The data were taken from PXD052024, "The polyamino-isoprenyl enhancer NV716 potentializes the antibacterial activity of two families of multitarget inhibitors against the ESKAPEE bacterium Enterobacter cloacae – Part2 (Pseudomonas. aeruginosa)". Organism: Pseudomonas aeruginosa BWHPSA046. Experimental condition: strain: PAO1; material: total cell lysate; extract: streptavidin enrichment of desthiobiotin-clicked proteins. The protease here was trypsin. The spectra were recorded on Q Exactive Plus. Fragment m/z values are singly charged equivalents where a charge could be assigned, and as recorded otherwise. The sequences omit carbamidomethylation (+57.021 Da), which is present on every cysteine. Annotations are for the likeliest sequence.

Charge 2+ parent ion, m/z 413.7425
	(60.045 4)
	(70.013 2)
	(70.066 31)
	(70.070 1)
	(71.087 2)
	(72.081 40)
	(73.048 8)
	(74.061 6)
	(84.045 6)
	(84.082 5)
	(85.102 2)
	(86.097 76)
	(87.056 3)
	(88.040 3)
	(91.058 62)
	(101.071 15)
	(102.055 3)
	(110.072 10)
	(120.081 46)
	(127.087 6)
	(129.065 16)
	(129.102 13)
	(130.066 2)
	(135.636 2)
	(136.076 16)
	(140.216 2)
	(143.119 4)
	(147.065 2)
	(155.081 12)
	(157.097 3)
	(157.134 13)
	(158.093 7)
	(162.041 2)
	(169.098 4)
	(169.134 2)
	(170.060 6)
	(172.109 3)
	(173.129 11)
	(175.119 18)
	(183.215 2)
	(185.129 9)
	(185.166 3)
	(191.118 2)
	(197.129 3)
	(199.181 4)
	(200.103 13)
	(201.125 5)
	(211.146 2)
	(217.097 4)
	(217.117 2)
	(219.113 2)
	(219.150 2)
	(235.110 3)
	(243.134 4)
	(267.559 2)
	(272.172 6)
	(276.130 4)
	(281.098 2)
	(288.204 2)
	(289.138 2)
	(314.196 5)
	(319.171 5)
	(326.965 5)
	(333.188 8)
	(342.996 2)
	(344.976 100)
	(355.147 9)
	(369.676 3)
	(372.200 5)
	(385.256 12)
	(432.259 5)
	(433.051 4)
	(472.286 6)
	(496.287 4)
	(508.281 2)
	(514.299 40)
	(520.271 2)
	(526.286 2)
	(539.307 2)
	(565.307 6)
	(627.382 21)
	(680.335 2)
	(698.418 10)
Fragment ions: immonium P 70.066, immonium E-H2O 84.045, immonium L/I 86.097, a2 101.071, immonium E 102.055, b2 129.065, y1-NH3 158.093, a3 172.109, y1 175.119, b3 200.103, y2 272.172, y5++ 314.196, y3 385.256, y4-H2O 496.287, y4 514.299, y5 627.382, y6 698.418
Sequences that fit:
* GAALELPR (0.50)
* GAAIELPR (0.50)
Neutral mass: 825.470 Da